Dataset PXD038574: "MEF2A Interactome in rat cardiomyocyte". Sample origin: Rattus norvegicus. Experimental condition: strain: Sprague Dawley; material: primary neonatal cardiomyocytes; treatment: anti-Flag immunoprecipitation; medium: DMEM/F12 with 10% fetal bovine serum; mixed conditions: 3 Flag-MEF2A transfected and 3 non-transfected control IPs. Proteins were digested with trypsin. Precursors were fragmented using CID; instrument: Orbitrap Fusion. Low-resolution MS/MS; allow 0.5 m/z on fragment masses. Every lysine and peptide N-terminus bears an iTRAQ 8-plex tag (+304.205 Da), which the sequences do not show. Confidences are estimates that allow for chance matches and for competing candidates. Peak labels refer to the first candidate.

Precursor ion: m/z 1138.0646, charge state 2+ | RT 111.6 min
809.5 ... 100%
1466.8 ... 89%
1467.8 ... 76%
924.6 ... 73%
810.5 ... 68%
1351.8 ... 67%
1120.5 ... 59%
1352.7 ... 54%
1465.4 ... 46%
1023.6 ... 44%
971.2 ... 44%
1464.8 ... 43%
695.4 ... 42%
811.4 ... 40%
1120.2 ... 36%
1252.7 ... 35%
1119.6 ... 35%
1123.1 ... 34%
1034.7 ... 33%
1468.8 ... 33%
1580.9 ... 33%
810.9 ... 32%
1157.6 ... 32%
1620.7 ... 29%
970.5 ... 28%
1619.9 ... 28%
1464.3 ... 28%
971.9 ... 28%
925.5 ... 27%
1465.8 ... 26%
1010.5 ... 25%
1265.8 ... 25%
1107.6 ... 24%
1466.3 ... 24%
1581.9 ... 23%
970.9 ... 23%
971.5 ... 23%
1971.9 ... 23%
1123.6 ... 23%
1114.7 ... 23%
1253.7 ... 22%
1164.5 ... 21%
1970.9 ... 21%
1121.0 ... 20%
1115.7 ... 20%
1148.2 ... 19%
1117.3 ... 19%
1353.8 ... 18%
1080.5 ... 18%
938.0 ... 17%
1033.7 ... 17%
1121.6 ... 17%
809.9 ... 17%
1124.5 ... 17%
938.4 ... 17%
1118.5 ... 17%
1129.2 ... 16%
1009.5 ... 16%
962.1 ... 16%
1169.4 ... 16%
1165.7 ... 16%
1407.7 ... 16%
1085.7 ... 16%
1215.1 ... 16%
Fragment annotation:
809.5 y5
924.6 y6
1023.6 y7
1265.8 y9
1580.9 y11
695.4 b4
1010.5 b6
1123.6 b7
1252.7 b8
1351.8 b9
1466.8 b10
1129.2 precursor-H2O++
925.5 y6 isotope
1124.5 b7 isotope
1253.7 b8 isotope
1352.7 b9 isotope
1467.8 b10 isotope
1581.9 y11 isotope
Shortlist:
1) MSGDWELEVN[Deamidated]GTEAK	0.80